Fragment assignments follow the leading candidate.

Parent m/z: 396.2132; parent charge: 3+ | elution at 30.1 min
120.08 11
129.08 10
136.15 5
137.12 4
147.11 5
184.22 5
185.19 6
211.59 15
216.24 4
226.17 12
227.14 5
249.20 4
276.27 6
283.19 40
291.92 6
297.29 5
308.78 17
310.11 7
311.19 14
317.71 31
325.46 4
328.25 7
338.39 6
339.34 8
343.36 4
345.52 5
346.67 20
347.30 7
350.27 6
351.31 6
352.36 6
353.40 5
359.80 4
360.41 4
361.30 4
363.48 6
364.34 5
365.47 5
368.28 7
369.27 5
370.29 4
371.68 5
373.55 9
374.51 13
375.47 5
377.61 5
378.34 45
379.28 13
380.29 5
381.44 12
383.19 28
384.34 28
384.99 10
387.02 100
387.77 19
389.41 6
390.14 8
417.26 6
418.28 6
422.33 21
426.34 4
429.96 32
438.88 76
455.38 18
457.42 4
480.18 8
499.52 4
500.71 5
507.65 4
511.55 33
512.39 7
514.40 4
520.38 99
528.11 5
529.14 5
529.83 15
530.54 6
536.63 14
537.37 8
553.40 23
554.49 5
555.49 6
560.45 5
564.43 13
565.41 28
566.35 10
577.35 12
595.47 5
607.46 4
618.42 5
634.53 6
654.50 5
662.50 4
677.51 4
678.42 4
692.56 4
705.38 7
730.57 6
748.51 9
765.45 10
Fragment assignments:
147.11  y(1) +K
422.33  y(3) +FK
537.37  y(4) +D
634.53  y(5) +P
317.71  y(5)^2
748.51  y(6) +N
438.88  y(7)^2 +K
520.38  y(8)^2 +Y
311.19  b(2) +FY
553.40  b(4) +KN
765.45  b(6) +PD
383.19  b(6)^2
429.96  y(7)-18^2
283.19  a(2)
120.08  F immonium
136.15  Y immonium
554.49  b(4) M+1
Peptide: FYKNPDFKK
Certainty: 99%
Matched intensity: 35%; Bond coverage: 7 of 8; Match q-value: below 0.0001; Source protein: Lipoteichoic acid synthase (ltaS, Q99VQ4); Residues: 620-628; Organism: Staphylococcus aureus; Observed mass: 1185.618 Da; Order not fixed by the main ion series: F7-K8

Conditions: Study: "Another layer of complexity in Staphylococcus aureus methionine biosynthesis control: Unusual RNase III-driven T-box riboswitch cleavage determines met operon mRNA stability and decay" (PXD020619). Sample from Staphylococcus aureus subsp. aureus str. Newman. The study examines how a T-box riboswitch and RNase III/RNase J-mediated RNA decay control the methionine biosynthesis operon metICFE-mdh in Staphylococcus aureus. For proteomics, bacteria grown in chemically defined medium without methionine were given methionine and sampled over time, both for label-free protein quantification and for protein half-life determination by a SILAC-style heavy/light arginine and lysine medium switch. Proteins were subjected to digestion with trypsin. Ion dissociation was performed by CID. Fragment m/z values are accurate only to about 0.5.